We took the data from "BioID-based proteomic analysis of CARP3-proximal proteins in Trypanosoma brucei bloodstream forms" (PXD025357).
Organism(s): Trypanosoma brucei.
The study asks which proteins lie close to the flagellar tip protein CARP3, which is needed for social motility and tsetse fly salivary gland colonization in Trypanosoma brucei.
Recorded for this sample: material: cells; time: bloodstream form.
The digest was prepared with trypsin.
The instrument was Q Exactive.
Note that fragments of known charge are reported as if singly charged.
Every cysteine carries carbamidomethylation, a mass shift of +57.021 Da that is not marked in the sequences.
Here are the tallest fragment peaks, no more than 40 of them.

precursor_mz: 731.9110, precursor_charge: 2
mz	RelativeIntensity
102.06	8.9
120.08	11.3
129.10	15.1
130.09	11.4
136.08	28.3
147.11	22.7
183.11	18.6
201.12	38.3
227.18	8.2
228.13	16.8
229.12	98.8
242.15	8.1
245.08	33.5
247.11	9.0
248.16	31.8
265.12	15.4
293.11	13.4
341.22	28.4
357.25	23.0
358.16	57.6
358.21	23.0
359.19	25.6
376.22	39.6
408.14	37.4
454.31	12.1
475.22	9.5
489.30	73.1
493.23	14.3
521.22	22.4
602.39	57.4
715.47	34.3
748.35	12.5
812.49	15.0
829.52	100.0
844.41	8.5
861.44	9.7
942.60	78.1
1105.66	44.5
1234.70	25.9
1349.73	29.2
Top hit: IDEYLNLLLQTK
Certainty: 99%
PTMs: none | Mass error: -0.3 ppm | Explained intensity: 93% | Bonds covered: 11 of 11 | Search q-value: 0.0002 | From protein: Variant surface glycoprotein MITAT 1.2 (P26332) | Protein's organism: Trypanosoma brucei
Peaks accounted for:
102.06,imm. E
129.10,y1-18
130.09,y1-17
136.08,imm. Y
147.11,y1
201.12,a2
227.18,int. LL
228.13,int. LN
229.12,b2
242.15,int. LQ
245.08,int. DE
248.16,y2
265.12,int. EY-28
293.11,int. EY
341.22,int. LNL
358.16,b3
358.21,y3-18
359.19,y3-17
376.22,y3
408.14,int. DEY
489.30,y4
493.23,a4
521.22,b4
602.39,y5
715.47,y6
748.35,b6
812.49,y7-17
829.52,y7
844.41,b7-17
861.44,b7
942.60,y8
1105.66,y9
1234.70,y10
1349.73,y11